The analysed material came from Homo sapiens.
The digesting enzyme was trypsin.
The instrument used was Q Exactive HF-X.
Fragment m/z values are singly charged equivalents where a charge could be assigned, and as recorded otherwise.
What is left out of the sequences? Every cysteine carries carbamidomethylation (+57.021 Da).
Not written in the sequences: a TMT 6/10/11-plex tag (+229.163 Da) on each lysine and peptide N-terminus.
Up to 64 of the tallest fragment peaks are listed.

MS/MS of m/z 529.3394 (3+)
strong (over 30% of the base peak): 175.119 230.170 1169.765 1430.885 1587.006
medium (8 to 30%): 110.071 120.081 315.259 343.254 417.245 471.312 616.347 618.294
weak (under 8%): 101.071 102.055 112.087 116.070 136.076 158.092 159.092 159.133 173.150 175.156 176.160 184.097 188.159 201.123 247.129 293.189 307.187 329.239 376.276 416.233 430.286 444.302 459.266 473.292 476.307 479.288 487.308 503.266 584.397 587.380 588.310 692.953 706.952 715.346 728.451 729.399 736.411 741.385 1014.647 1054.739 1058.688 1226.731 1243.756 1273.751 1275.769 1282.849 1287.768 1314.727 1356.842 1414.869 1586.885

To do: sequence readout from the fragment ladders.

The precursor at m/z 529.3394, charge 3+, has a neutral mass of 1584.996 Da.

Reading the y ions from the C-terminus, with water plus a proton (19.018) as the start:
y1 175.119: +156.101 = R
y3 417.245: +242.126 = a gap consistent with E + L/I
y? 1243.756: +826.511 = a gap, not read here
Difference between MH+ and the last y ion: 342.25 = L/I with the terminal +229.16

Reading from the N-terminal end, the b series starts at a proton (1.007):
b1 343.254: +342.247 = L/I with the terminal +229.16
b2 471.312: +128.058 = Q
b3 584.397: +113.085 = L/I
b5 1054.739: +470.342 = a gap consistent with K(+229.16) + L/I
b6 1169.765: +115.026 = D
b7 1282.849: +113.084 = L/I
The last b ion falls 285.14 short of MH+ minus water, which corresponds to a gap consistent with E + R, or V + W

Between the cleavages of b 1282.849 and y 175.119, by the precursor mass: 129.04 = E

These singly charged ions give only part of the sequence: LQL<gap 470.342>DLER. Any L could be I.

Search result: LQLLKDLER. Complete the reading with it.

LK(tmt) weighs 470.342, for the gap of 470.342.
The whole peptide comes to 1584.997 Da, against 1584.996 measured.

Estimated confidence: high, 99%
Fragment assignments:
101.071: immonium Q
102.055: immonium E
112.087: immonium R-NH3
158.092: y1-NH3
175.119: y1
230.170: intact tag
315.259: a1
343.254: b1
417.245: y3
471.312: b2
584.397: b3
1054.739: b5
1169.765: b6
1226.731: y8-NH3
1243.756: y8
1282.849: b7